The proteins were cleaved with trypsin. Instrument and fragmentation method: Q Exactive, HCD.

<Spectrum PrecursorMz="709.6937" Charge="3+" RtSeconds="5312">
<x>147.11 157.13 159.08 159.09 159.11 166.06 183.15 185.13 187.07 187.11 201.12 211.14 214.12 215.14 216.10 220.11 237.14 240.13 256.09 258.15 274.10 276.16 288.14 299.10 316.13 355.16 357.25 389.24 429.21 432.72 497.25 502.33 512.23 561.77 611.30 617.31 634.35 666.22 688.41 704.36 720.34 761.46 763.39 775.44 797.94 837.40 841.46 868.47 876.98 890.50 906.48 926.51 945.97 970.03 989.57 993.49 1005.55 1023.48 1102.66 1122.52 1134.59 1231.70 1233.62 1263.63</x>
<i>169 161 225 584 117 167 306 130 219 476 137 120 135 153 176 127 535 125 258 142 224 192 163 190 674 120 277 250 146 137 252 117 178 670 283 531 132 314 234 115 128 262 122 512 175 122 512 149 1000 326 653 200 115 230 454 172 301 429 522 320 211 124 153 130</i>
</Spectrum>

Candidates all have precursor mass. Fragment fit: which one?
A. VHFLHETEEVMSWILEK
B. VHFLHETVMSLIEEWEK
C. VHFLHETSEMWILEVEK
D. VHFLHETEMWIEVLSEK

A, that is, VHFLHETEEVMSWILEK.

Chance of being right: 99%
Interpreted peaks:
147.11 y1
159.09 W immonium
237.14 b2
258.15 y2-H2O
276.16 y2
389.24 y3
432.72 b7++
497.25 b8++
502.33 y4
561.77 b9++
611.30 b10++
634.35 b5
688.41 y5
720.34 b12++
763.39 b6
775.44 y6
906.48 y7
945.97 y15++
993.49 b8
1005.55 y8
1122.52 b9
1134.59 y9
1263.63 y10